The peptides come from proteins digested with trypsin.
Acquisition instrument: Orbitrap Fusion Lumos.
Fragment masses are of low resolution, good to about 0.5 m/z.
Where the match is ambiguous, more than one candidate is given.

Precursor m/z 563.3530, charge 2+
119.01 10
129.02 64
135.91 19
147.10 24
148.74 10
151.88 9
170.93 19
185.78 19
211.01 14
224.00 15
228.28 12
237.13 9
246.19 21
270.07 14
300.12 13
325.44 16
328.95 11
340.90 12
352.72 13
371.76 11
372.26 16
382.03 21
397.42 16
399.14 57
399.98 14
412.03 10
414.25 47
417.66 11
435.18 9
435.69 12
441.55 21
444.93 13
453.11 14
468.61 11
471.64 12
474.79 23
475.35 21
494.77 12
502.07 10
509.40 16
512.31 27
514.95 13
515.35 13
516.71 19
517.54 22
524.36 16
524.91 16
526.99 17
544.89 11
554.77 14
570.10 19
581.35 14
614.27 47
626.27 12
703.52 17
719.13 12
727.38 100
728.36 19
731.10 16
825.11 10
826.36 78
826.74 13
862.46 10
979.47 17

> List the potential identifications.
1. NGKVIVTPAVK, probability 0.99

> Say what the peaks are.
y7 = 727.38, y8 = 826.36, y1-18 = 129.02, b4 = 399.14, y4 = 414.25, y6 = 614.27, b5 = 512.31, y1 = 147.10, y2 = 246.19, b4-17 = 382.03, y7+i = 728.36, b10 = 979.47, b4+i = 399.98, b3 = 300.12, y5 = 515.35, b9-18 = 862.46

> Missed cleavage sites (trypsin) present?
Yes: after K3 (1 in all).

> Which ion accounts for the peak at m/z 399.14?
The ion observed at m/z 399.14 is b4. It represents the first 4 residues (NGKV), charge 1+.